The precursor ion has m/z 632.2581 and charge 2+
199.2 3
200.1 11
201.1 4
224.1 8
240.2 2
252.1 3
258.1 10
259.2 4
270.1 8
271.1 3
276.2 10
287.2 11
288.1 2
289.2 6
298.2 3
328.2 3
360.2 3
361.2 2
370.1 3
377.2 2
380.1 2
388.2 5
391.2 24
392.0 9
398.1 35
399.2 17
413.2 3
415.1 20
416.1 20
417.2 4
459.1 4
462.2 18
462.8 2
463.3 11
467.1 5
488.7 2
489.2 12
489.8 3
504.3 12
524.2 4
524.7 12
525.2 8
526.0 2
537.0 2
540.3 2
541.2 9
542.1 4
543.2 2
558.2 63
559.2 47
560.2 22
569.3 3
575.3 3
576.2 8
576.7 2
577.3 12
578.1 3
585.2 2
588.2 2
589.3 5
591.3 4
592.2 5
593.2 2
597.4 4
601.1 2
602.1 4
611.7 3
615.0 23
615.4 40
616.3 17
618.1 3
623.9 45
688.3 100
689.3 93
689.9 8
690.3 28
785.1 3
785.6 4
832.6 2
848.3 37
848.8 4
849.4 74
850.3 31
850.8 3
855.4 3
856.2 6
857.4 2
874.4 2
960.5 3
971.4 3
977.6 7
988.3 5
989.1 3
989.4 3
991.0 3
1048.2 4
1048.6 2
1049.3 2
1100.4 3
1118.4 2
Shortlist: {"ESAQC[Carbamidomethyl]PEADEK": 0.99}
Chemical formula: C49H78N14O23S | Precursor mass error: -5.4 ppm | Backbone bonds with an ion: 8 of 10 | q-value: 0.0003 | Protein match: UTP--glucose-1-phosphate uridylyltransferase (AB1Y20_007697, A0AB34IXM8) | Measured neutral mass: 1262.502 Da | Stretches of unproven order: E1-S2, E10-K11
Assigned peaks:
ion	m/z
y2-H2O	258.1
b3-H2O	270.1
y2	276.2
y5-H2O^2	287.2
a4	388.2
y3	391.2
b4-H2O	398.1
b4	416.1
b4 13C	417.2
y4	462.2
y8^2	489.2
y9^2	524.2
b5-H2O	558.2
b5	576.2
y5	591.3
y6	688.3
y7	848.3
b8-NH3	856.2
b8-NH3 13C	857.4
b9-NH3	971.4
b9	988.3
b10-NH3	1100.4

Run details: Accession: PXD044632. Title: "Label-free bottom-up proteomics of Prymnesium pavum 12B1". Sample source (organism): Prymnesium parvum. Conditions of this sample: strain: 12B1; material: lyophilized cell pellet; extract: tryptic peptides (urea/SDS lysate). Enzyme used for proteolysis: trypsin. The instrument was Orbitrap Fusion, and the fragmentation method was CID. Fragments were measured at unit resolution, so match them within 0.5 m/z.